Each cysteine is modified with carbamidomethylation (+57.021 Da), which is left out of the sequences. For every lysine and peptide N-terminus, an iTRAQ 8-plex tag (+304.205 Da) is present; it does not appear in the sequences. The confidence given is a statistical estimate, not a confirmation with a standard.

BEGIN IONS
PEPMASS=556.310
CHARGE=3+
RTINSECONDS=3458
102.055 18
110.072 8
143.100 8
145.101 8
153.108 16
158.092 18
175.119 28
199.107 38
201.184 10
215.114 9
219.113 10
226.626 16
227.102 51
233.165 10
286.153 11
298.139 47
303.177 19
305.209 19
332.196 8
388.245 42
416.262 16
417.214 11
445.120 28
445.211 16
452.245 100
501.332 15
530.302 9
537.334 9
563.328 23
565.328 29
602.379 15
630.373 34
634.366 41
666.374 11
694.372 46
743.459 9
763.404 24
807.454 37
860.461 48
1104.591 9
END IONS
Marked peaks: immonium E (102.06) | y1-NH3 (158.09) | y1 (175.12) | PE-CO internal (199.11) | y2-NH3 (215.11) | AF internal (219.11) | PE internal (227.10) | y3-NH3 (286.15) | PEA internal (298.14) | y3 (303.18) | tag ion (305.21) | AFL internal (332.20) | y4 (416.26) | PEAF internal (445.21) | b1 (452.25) | b2-CH4SO (501.33) | a2 (537.33) | y5 (563.33) | b2 (565.33) | b3-CH4SO (630.37) | y6 (634.37) | a3 (666.37) | b3 (694.37) | b4-CH4SO (743.46) | y7 (763.40) | b4 (807.45) | y8 (860.46) | b7 (1104.59)
Candidate sequences:
#1 M[Oxidation]LELPEAFLAGR (prob. 0.99)
PTMs: oxidation on M1
Chemical formula: C68[13C]7H123N18[15N]O21S
Cleavages seen: 10 of 11
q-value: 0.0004
Stretches of unproven order: A10-G11

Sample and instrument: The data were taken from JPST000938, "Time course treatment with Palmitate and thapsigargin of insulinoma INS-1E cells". organism=Rattus rattus. Recorded for this sample: material: INS-1E insulinoma cells; strain: INS-1E. The sample was digested using trypsin. Which instrument and fragmentation? LTQ Orbitrap Velos and HCD.